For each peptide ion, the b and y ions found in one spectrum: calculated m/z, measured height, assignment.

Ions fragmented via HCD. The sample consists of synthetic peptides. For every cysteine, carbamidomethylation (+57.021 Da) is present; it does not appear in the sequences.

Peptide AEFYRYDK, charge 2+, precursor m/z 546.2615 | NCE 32
147.113 19 y1
201.087 50 b2
262.140 6 y2
348.155 5 b3
425.203 5 y3
446.222 50 y6++
510.743 24 y7++
581.304 12 y4
667.320 8 b5
744.367 45 y5
830.383 3 b6
891.436 100 y6
945.410 25 b7
1020.479 12 y7

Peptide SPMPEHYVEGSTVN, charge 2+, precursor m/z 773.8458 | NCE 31
133.061 26 y1
185.092 52 b2
232.129 24 y2
333.177 13 y3
471.213 15 b8++
535.734 46 b9++
542.228 15 b5
564.245 70 b10++
606.273 24 y6
607.761 28 b11++
658.285 22 b12++
679.287 26 b6
842.350 59 b7
941.419 91 b8
1070.461 100 b9
1127.483 61 b10
1214.515 89 b11
1231.559 24 y11
1315.562 52 b12

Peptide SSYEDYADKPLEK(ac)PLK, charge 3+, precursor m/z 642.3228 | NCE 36
147.113 15 y1
175.071 21 b2
260.197 6 y2
338.135 2 b3
357.250 50 y3
433.771 11 y7++
497.818 11 y8++
527.355 26 y4
555.332 3 y9++
590.850 8 y10++
656.398 11 y5
672.382 16 y11++
729.896 23 y12++
769.482 10 y6
794.417 18 y13++
866.535 100 y7
875.949 11 y14++
919.465 4 y15++
994.630 16 y8
1109.656 17 y9
1180.694 13 y10
1458.784 2 y12

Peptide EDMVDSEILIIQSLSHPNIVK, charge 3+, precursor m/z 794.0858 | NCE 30
147.113 17 y1
245.077 92 b2
246.181 14 y2
376.117 42 b3
561.817 5 y10++
570.361 63 y5
618.359 15 y11++
674.901 16 y12++
707.420 16 y6
731.443 27 y13++
787.985 19 y14++
794.452 100 y7
852.506 6 y15++
896.022 33 y16++
907.536 15 y8
953.536 65 y17++
994.568 47 y9
1003.070 14 y18++
1068.590 6 y19++
1122.627 44 y10
1235.711 70 y11
1348.795 35 y12
1461.879 15 y13

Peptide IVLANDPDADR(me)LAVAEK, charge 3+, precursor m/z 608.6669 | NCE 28
147.113 4 y1
213.160 23 b2
276.155 1 y2
326.244 4 b3
347.193 4 y3
493.785 3 y9++
599.825 52 y11++
657.338 8 y12++
714.360 25 y13++
749.878 44 y14++
800.499 1 y7
806.420 100 y15++
855.955 11 y16++
986.563 1 y9
1198.643 5 y11

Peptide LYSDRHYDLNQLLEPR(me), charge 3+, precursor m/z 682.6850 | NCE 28
189.135 7 y1
277.155 16 b2
286.187 99 y2
386.690 7 b6++
415.230 25 y3
468.222 8 b7++
525.736 82 b8++
528.314 96 y4
582.278 24 b9++
635.315 8 b5
639.299 62 b10++
641.398 69 y5
703.328 100 b11++
759.870 26 b12++
769.457 30 y6
772.374 15 b6
816.412 10 b13++
880.934 8 b14++
883.500 28 y7
885.450 65 y14++
935.437 8 b7
966.982 16 y15++
996.584 12 y8
1050.464 18 b8
1111.611 9 y9
1163.548 15 b9
1277.591 12 b10

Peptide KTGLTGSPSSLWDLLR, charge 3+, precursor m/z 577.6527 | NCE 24
175.119 6 y1
288.203 7 y2
323.182 1 b7++
351.700 21 y5++
371.708 3 b8++
400.255 4 b4
401.287 12 y3
408.242 8 y6++
415.224 3 b9++
451.758 3 y7++
458.740 5 b10++
515.282 7 b11++
516.314 54 y4
543.801 22 y9++
558.325 4 b6
587.317 1 y10++
608.322 6 b12++
645.357 23 b7
665.836 4 b13++
666.351 4 y12++
702.393 100 y5
722.378 2 b14++
722.893 2 y13++
815.477 11 y6
829.441 7 b9
902.509 10 y7
916.473 22 b10
989.541 4 y8
1029.557 19 b11
1086.594 2 y9

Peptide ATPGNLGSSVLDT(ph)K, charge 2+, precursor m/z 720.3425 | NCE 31
147.113 21 y1
173.092 10 b2
328.127 7 y2
443.154 11 y3
556.238 11 y4
634.300 100 y12++
742.338 7 y6
829.370 14 y7
886.392 60 y8
997.531 5 b11
999.476 12 y9
1113.519 6 y10
1170.540 14 y11
1267.593 13 y12

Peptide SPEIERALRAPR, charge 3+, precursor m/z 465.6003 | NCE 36
175.119 65 y1
185.092 88 b2
250.159 12 y4++
272.172 35 y2
306.701 18 y5++
314.135 59 b3
342.219 59 y6++
343.209 53 y3
420.270 100 y7++
427.219 6 b4
484.791 35 y8++
526.796 29 b9++
541.333 76 y9++
556.261 6 b5
605.854 100 y10++
610.841 18 b11++
654.381 53 y11++
712.362 6 b6
783.400 6 b7

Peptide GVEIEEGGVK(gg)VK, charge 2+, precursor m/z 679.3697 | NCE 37
147.113 10 y1
157.097 100 b2
246.181 11 y2
286.140 81 b3
399.224 15 b4
488.319 68 y3
528.266 3 b5
587.388 14 y4
644.409 21 y5
657.309 2 b6
701.430 65 y6
714.330 10 b7
830.473 48 y7
959.516 55 y8
1072.600 20 y9
1201.642 7 y10

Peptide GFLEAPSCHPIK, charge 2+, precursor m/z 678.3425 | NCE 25
147.113 2 y1
205.097 16 b2
318.181 20 b3
357.250 9 y3
419.716 8 y7++
447.224 12 b4
455.234 11 y8++
494.309 2 y4
518.261 12 b5
519.755 7 y9++
576.298 21 y10++
649.832 3 y11++
654.339 1 y5
741.371 4 y6
838.424 100 y7
909.461 42 y8
999.435 5 b9
1038.504 28 y9
1151.588 6 y10
1209.572 2 b11

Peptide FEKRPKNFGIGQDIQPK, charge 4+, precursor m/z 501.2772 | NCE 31
147.113 17 y1
243.158 3 y4++
244.166 100 y2
277.118 12 b2
281.161 2 b4++
300.671 1 y5++
364.701 3 y6++
368.870 5 b9+++
372.224 17 y3
406.565 2 b10+++
425.572 2 b11+++
450.756 3 b7++
485.308 30 y4
506.600 8 b13+++
524.290 6 b8++
544.295 11 b14+++
552.801 85 b9++
561.314 10 b4
600.335 78 y5
609.343 61 b10++
619.332 1 b16+++
637.854 28 b11++
658.367 2 b5
701.883 6 b12++
728.394 9 y6
759.397 15 b13++
785.415 19 y7
815.939 2 b14++
900.505 1 b7
1104.595 2 b9

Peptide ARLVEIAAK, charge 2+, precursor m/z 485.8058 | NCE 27
147.113 53 y1
218.150 42 y2
228.146 4 b2
285.174 2 b5++
289.187 19 y3
341.230 1 b3
341.716 6 b6++
377.235 13 b7++
402.271 21 y4
412.753 2 b8++
440.298 3 b4
531.314 5 y5
569.341 45 b5
630.382 4 y6
682.425 43 b6
743.466 13 y7
753.462 89 b7
824.499 100 b8